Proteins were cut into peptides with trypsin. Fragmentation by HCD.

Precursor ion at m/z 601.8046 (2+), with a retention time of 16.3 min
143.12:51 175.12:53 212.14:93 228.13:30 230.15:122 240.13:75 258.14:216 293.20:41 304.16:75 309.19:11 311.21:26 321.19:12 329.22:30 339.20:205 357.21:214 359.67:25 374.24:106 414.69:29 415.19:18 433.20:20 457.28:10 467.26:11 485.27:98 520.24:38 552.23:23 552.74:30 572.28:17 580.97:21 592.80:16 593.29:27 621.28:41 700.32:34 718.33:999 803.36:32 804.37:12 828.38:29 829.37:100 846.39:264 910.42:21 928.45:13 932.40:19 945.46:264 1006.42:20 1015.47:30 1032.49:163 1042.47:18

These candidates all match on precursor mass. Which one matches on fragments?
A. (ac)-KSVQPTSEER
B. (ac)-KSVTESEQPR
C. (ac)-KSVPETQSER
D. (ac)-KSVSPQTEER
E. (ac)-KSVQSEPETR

Answer: A ((ac)-KSVQPTSEER). Tally of matched b and y ions: 13 for A, 6 for B, 7 for C, 8 for D and 9 for E.

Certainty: high
Interpreted peaks: y1 = 175.12, y2 = 304.16, y3 = 433.20, y4 = 520.24, y5 = 621.28, y6 = 718.33, y6++ = 359.67, y7 = 846.39, y8 = 945.46, y9 = 1032.49, b2 = 258.14, b3 = 357.21, b4 = 485.27, y3-H2O = 415.19, y6-H2O = 700.32, y7-H2O = 828.38, y7-NH3 = 829.37, y7-H2O++ = 414.69, y9-NH3 = 1015.47, b2-H2O = 240.13, b3-H2O = 339.20, b4-H2O = 467.26, a1 = 143.12, a2 = 230.15, a3 = 329.22, a4 = 457.28, precursor-H2O++ = 592.80, precursor-NH3++ = 593.29, internal-VQ = 228.13